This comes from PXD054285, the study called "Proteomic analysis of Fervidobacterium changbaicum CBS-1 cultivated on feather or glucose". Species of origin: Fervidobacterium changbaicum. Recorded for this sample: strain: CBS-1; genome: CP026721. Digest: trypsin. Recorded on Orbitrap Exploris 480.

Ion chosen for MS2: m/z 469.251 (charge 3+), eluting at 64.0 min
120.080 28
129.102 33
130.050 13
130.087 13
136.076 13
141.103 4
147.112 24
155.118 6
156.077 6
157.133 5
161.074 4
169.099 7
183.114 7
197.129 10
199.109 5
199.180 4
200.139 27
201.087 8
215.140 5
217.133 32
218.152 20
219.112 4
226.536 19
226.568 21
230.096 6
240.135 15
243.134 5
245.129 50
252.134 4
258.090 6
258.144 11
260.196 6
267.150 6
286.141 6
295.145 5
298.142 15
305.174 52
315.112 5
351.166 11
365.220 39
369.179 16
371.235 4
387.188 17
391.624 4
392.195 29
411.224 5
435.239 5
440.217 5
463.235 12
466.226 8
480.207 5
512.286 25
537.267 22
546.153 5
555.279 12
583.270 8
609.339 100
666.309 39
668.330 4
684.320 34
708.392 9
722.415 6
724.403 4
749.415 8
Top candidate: EKEPAEIPFFAK
Conf.: 0.99
Chemical formula: C67H100N14O19
Calculated mass: 1404.7289 Da
Bond coverage: 9 of 11
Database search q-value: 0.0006
Source protein: NADH-quinone oxidoreductase subunit NuoF (CBS1_03035, A0ABX5QRD5)
Location: 105-116
Taxon: Fervidobacterium changbaicum
Precursor neutral mass: 1404.731 Da
Order taken from the database: E1-K2, P4-A5
Peak annotations:
609.339 y(5)
305.174 y(5)++
245.129 internal-PF
365.220 y(3)
666.309 b(6)-H2O
684.320 b(6)
129.102 y(1)-H2O
217.133 internal-PF-CO
392.195 internal-PFF
120.080 immonium F
200.139 y(2)-H2O
512.286 y(4)
147.112 y(1)
537.267 b(5)-H2O
218.152 y(2)
387.188 b(3)
369.179 b(3)-H2O
298.142 internal-EPA
240.135 b(2)-H2O
130.087 y(1)-NH3
555.279 b(5)
463.235 internal-PFFA
258.144 b(2)
466.226 b(4)-H2O
201.087 internal-AE
183.114 y(3)++
169.099 internal-PA
267.150 internal-FF-CO
722.415 y(6)
215.140 internal-EI-CO
295.145 internal-FF
411.224 internal-PAEI
243.134 internal-EI
219.112 internal-FA
141.103 internal-PA-CO